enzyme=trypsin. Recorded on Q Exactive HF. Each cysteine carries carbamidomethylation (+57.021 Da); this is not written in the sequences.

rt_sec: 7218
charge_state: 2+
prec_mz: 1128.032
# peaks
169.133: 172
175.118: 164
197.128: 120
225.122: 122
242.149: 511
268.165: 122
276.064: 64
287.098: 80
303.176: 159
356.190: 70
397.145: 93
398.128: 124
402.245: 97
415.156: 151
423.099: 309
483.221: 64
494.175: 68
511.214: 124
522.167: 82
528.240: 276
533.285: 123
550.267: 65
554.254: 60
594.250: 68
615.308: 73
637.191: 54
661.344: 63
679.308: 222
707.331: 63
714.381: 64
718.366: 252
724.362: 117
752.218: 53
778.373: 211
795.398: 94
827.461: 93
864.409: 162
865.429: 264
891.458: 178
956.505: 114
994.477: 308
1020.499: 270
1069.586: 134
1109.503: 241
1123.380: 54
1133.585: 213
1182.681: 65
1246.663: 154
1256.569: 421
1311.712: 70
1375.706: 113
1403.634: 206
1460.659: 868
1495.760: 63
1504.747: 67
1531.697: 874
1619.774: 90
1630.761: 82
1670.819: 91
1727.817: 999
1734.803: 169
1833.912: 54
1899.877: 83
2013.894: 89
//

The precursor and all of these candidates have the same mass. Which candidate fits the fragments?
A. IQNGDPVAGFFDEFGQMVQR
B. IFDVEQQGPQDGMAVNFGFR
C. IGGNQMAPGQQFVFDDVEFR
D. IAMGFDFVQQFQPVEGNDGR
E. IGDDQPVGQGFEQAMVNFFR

The answer is IQNGDPVAGFFDEFGQMVQR, option A.

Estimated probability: 99%
Peak annotations: {"internal-PV-CO": 169.13, "y1": 175.12, "internal-PV": 197.13, "b2-NH3": 225.12, "b2": 242.15, "internal-PVA": 268.17, "internal-NGD": 287.10, "y2": 303.18, "b3": 356.19, "y3": 402.25, "internal-QNGD": 415.16, "b5-NH3": 511.21, "b5": 528.24, "y4": 533.29, "y5": 661.34, "b7-NH3": 707.33, "y6": 718.37, "b7": 724.36, "b8-NH3": 778.37, "b8": 795.40, "y15++": 864.41, "y7": 865.43, "y8": 994.48, "y9": 1109.50, "y10": 1256.57, "y11": 1403.63, "y12": 1460.66, "y13": 1531.70, "y14": 1630.76, "y15": 1727.82, "y17": 1899.88, "y18": 2013.89}